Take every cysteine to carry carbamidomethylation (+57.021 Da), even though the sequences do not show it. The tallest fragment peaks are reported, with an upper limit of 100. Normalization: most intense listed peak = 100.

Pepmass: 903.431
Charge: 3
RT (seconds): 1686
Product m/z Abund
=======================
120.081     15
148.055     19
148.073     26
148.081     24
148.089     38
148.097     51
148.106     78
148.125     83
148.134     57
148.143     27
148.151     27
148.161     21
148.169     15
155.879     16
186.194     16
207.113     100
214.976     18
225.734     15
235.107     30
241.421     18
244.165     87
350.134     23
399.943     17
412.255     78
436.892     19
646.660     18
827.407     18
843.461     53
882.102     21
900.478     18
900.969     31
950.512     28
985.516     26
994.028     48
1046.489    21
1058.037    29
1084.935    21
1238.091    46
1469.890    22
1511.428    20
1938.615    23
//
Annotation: 244.17 [y2], 412.26 [y4], 900.48 [y18(2+)], 1058.04 [y21(2+)], 235.11 [b2], 350.13 [b3], 207.11 [a2], 120.08 [imm. F]
Interpretation: SFDDEESVDGNRPSSAASAFKVPAPK 60%
Measured neutral mass: 2707.271 Da

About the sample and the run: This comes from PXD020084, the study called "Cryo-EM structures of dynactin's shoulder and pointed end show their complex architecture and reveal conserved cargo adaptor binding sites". Source organism: Homo sapiens. Recorded for this sample: run type: fraction series; material: purified dynactin complex from brain; treatment: BS3 crosslinking; dose: 1.5 mM BS3; time: 2 hours crosslinking at 4 °C; extract: peptide size exclusion crosslink enrichment; fraction: SEC fraction 10. Cleavage enzyme: trypsin. Data acquired on Orbitrap Fusion Lumos.